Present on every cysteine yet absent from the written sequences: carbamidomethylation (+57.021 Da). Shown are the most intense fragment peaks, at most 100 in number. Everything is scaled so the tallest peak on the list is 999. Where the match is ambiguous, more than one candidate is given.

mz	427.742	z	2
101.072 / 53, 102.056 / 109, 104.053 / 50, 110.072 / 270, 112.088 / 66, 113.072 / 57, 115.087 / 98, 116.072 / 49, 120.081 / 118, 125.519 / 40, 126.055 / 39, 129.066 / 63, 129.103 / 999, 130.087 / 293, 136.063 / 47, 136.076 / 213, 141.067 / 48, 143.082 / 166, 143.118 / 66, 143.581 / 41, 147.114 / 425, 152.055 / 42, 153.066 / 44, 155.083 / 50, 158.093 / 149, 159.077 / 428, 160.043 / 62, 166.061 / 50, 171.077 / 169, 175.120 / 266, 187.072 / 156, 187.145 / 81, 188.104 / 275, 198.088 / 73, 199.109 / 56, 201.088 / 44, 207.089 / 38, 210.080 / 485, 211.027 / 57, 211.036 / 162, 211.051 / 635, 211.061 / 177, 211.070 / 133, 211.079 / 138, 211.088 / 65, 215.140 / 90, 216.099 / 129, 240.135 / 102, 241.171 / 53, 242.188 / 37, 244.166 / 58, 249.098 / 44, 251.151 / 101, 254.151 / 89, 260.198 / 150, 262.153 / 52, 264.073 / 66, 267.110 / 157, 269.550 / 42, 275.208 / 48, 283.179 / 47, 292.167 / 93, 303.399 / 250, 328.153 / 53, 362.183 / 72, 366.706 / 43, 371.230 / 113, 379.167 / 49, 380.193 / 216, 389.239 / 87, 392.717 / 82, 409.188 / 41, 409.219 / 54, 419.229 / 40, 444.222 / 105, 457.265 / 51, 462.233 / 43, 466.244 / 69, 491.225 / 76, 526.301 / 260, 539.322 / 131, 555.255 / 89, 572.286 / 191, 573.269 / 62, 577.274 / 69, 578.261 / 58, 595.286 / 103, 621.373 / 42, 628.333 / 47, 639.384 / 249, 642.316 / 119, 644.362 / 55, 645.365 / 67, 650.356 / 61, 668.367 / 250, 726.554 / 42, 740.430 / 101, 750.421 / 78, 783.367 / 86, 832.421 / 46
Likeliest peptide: NTLHELK (confidence 0.99)
Elemental formula: C37H63N11O12; Monoisotopic mass: 853.4658 Da; Matched intensity: 35%; Cleavages seen: 6 of 6; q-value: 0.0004; Protein: palmitoyl-protein hydrolase (Dmel\CG6567, Q9VGV9); Location: 203-209; Protein's organism: Drosophila melanogaster; Stretches of unproven order: none
Annotated peaks: 129.103 [y1-H2O]; 147.114 [y1]; 130.087 [y1-NH3]; 188.104 [a2]; 110.072 [imm. H]; 526.301 [y4]; 639.384 [y5]; 380.193 [internal LHE]; 260.198 [y2]; 216.099 [b2]; 371.230 [y3-H2O]; 102.056 [imm. E]; 595.286 [b5]; 740.430 [y6]; 389.239 [y3]; 198.088 [b2-H2O]; 362.183 [internal LHE-H2O]; 577.274 [b5-H2O]; 466.244 [b4]; 578.261 [b5-NH3]; 621.373 [y5-H2O]; 419.229 [p-NH3 2+]; 242.188 [y2-H2O]

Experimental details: The sample was obtained from Drosophila melanogaster. Proteolytic enzyme: trypsin. The peptide ions were fragmented by HCD.